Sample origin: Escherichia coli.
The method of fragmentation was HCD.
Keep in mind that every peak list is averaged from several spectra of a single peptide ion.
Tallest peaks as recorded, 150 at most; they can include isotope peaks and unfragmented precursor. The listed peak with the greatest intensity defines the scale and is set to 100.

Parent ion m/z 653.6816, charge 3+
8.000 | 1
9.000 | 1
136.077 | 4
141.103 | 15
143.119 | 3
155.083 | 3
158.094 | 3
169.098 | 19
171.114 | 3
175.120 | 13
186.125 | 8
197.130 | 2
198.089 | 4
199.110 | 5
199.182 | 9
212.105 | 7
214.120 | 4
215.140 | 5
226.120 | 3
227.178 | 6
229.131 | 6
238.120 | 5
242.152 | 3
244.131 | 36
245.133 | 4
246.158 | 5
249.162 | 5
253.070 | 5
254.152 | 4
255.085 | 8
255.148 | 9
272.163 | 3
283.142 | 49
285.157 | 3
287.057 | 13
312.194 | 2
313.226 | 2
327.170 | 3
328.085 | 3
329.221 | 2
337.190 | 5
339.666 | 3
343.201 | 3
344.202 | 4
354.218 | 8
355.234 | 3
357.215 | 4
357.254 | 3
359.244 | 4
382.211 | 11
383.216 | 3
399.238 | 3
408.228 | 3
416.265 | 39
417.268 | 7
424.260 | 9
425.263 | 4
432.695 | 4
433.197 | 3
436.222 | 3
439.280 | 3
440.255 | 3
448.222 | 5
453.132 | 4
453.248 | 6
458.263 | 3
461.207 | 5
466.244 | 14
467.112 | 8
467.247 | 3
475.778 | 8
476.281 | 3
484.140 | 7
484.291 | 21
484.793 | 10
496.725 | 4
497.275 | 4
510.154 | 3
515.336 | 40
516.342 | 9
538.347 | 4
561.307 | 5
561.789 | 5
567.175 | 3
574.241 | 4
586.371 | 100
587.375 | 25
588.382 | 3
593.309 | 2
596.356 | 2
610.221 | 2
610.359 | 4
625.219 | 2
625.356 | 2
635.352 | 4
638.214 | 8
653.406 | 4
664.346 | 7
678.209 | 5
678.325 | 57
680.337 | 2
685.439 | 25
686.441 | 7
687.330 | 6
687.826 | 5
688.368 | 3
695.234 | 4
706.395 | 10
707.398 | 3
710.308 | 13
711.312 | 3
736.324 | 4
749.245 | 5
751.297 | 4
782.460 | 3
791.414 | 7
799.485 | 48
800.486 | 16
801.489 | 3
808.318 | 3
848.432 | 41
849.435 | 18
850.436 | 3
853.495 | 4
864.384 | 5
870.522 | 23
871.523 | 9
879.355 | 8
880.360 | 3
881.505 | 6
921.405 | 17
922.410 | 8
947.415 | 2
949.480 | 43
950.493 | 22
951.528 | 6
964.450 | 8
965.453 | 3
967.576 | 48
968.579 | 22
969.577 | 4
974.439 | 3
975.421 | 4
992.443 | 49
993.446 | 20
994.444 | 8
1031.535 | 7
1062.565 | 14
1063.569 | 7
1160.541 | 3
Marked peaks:
- 175.120: y1
- 246.158: y2
- 359.244: y3
- 416.265: y4
- 515.336: y5
- 586.371: y6
- 685.439: y7
- 799.485: y8
- 870.522: y9
- 967.576: y10
- 484.291: y10++
- 625.356: y14++
- 158.094: y1-NH3
- 229.131: y2-NH3
- 399.238: y4-NH3
- 782.460: y8-NH3
- 853.495: y9-NH3
- 475.778: y10-NH3++
- 141.103: internal AP-CO
- 143.119: internal VA-CO
- 155.083: internal PG
- 169.098: internal AP
- 171.114: internal VA
- 186.125: internal NV-CO
- 212.105: internal PGG
- 214.120: internal NV
- 226.120: internal GAP
- 242.152: internal GIA
- 283.142: internal PAN
- 285.157: internal ANV
- 382.211: internal PANV
- 453.248: internal PANVA
- 383.216: internal PANV M+1
- 417.268: y4 M+1
- 476.281: y10-NH3++ M+1
- 484.793: y10++ M+1
- 516.342: y5 M+1
- 587.375: y6 M+1
- 588.382: y6 M+2
- 686.441: y7 M+1
- 800.486: y8 M+1
- 801.489: y8 M+2
- 871.523: y9 M+1
- 968.579: y10 M+1
- 969.577: y10 M+2
ID: [Biotin]-LLPC[Carbamidomethyl]PGGAPANVAVGIAR
Reliability: very high
Elemental formula: C86H143N25O23S2 | Monoisotopic mass: 1958.0230 Da | Intensity explained: 46% | Backbone bonds with an ion: 11 of 17 | Residues whose order the peaks leave open: L1-C4, P5-A8